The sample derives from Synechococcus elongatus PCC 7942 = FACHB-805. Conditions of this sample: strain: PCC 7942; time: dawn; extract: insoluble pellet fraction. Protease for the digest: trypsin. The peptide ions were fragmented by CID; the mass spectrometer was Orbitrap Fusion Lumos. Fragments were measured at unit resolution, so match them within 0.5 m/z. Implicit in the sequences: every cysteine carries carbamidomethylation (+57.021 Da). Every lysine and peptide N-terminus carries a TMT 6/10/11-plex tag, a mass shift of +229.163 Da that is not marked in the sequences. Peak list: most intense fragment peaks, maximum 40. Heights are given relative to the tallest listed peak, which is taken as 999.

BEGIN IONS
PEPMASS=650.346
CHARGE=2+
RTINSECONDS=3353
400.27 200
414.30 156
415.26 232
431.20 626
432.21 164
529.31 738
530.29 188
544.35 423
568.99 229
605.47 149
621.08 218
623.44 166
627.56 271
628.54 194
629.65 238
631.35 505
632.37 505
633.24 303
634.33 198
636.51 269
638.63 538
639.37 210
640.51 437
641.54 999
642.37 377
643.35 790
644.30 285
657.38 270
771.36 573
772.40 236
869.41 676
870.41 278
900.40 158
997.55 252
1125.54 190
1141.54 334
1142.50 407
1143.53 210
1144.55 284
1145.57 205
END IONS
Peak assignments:
431.20 → y3
657.38 → y5
771.36 → y6
900.40 → y7
400.27 → b2
529.31 → b3
643.35 → b4
869.41 → b6
997.55 → b7
1125.54 → b8
414.30 → y3-NH3
639.37 → y5-H2O
641.54 → precursor-H2O++
432.21 → y3 isotope
530.29 → b3 isotope
644.30 → b4 isotope
772.40 → y6 isotope
870.41 → b6 isotope
Top candidate: GLENPEQQR
How sure: 0.99
Chemical formula: C51[13C]4H91N16[15N]O19 | Calculated monoisotopic mass: 1298.6782 Da | Intensity explained: 51% | Bonds covered: 6 of 8